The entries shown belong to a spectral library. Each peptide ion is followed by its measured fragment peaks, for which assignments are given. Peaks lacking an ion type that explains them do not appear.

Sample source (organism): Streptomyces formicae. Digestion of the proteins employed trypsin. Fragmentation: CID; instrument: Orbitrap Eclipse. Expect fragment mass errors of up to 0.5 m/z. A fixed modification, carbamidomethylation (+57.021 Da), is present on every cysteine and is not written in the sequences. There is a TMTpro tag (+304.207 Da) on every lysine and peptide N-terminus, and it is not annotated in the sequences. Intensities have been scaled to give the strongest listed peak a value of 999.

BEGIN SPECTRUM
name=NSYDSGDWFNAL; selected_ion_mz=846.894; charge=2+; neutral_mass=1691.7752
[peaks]
317.14 / 133 "y3", 419.23 / 119 "b1", 464.28 / 177 "y4", 669.34 / 325 "b3", 784.40 / 303 "b4"
928.44 / 88 "b6", 1024.37 / 202 "y9", 1043.46 / 500 "b7", 1229.51 / 999 "b8", 1230.55 / 107 "b8 13C"
1376.63 / 891 "b9", 1490.61 / 90 "b10"
END SPECTRUM
Estimated probability: 99%

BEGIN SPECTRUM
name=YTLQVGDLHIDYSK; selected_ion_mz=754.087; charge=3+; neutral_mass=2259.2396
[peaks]
451.37 / 375 "y1", 538.39 / 442 "y2", 666.32 / 593 "b9++", 722.87 / 323 "b10++", 816.46 / 999 "y4"
817.43 / 499 "y4 13C", 905.73 / 247 "b13++", 929.58 / 560 "y5", 930.56 / 319 "y5 13C", 1081.57 / 605 "b7"
1194.67 / 350 "b8", 1195.67 / 299 "b8 13C"
END SPECTRUM
Estimated probability: 99%